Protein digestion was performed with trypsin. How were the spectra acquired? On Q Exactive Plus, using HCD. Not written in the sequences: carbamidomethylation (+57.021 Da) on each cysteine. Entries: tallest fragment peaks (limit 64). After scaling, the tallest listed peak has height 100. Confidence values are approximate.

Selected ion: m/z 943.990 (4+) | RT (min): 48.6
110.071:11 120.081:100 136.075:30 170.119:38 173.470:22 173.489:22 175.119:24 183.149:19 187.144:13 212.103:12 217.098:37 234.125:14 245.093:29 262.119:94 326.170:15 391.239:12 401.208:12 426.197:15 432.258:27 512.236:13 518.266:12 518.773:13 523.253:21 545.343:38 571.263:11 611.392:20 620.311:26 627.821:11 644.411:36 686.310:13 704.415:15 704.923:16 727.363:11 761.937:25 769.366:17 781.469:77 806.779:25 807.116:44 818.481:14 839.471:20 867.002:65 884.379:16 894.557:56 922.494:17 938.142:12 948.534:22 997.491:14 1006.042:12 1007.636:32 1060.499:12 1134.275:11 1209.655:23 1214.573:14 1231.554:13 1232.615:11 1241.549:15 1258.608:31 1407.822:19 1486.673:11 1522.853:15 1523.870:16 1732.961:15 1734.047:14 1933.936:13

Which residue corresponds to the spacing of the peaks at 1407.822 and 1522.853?
The spacing of 115.031 matches aspartate (D), whose residue mass is 115.027.

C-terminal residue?
Residue: arginine (R).

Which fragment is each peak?
immonium F 120.081 | b2 262.119 | y7 781.469 | y15²⁺ 867.002 | y8 894.557 | y21³⁺ iso1 807.116 | y5 545.343 | y6 644.411 | y9 1007.636 | immonium Y 136.075 | b2-NH3 245.093 | y4 432.258 | y13²⁺ 761.937 | y21³⁺ 806.779 | y1 175.119 | y21²⁺ 1209.655 | y16²⁺ 948.534 | int(PPNVD) 523.253 | y10²⁺ 611.392 | y12 1407.822 | y12²⁺ iso1 704.923 | y13 1522.853 | int(PNVD) 426.197 | int(PLD) 326.170 | y12²⁺ 704.415 | b11-NH3 1241.549 | y14²⁺ 818.481 | a2 234.125 | int(PLDGE) 512.236 | b9 1060.499 | y7²⁺ 391.239 | y17²⁺ 1006.042 | int(PN) 212.103 | immonium H 110.071

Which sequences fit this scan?
- FNIDGNNERPTPPPNVDYPLDGEK(hib)ILHVLGSIR (90%)

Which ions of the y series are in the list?
y1, y4, y5, y6, y7, y8, y9, y10, y12, y13, y14, y15, y16, y17 and y21.

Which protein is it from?
Actin-related protein 10 (Actr10, Q9QZB7), residues 231 to 263.

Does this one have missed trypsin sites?
Zero.